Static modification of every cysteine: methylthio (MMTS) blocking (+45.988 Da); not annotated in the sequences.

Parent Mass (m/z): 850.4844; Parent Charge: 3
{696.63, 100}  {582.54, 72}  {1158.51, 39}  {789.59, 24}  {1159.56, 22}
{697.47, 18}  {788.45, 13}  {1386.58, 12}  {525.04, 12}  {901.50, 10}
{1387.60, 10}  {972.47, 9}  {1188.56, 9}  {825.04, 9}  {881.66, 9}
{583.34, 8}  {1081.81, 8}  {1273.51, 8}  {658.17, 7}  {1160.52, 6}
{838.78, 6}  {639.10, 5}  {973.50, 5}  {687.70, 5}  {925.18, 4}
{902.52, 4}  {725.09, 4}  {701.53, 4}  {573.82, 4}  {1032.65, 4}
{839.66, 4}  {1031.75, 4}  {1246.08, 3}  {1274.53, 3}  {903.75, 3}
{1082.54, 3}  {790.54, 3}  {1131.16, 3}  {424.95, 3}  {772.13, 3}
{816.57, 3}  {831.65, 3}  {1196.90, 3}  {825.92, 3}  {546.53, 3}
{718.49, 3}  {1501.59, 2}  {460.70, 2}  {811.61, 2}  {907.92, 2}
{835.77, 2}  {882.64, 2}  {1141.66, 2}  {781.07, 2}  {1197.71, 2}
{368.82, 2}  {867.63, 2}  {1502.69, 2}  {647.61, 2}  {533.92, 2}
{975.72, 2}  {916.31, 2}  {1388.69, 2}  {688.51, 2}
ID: RRPLVIIAEDIDGEALSTLVVNR, high
Modifications: none; Theoretical neutral mass: 2548.4337 Da; Error: -0.9 ppm; Explained intensity: 70%; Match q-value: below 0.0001; From protein: Heat shock protein 60 (BEMITA_LOCUS8461, A0A7S5HG04); Taxon: Bemisia tabaci; Residues the ladder does not order: R1-I6, I7-E9, L19-V21, N22-R23
Fragment annotation:
m/z 525.04: b9^2
m/z 582.54: b10^2
m/z 696.63: b12^2
m/z 725.09: b13^2
m/z 788.45: y7
m/z 789.59: b14^2
m/z 825.04: b15^2
m/z 881.66: b16^2
m/z 901.50: y8
m/z 907.92: y17^2
m/z 925.18: b17^2
m/z 972.47: y9
m/z 973.50: y9 iso1
m/z 975.72: b18^2
m/z 1131.16: b21^2
m/z 1158.51: y11
m/z 1159.56: y11 iso1
m/z 1273.51: y12
m/z 1274.53: y12 iso1
m/z 1386.58: y13
m/z 1387.60: y13 iso1
m/z 1501.59: y14
m/z 1502.69: y14 iso1

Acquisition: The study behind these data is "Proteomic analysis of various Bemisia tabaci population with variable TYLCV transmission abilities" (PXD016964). Origin (species): Bemisia tabaci. Sample conditions: material: whole adult insects; medium: cotton seedlings. Protein digestion was performed with trypsin. Run on LTQ Orbitrap Velos. Fragment m/z values are accurate only to about 0.5.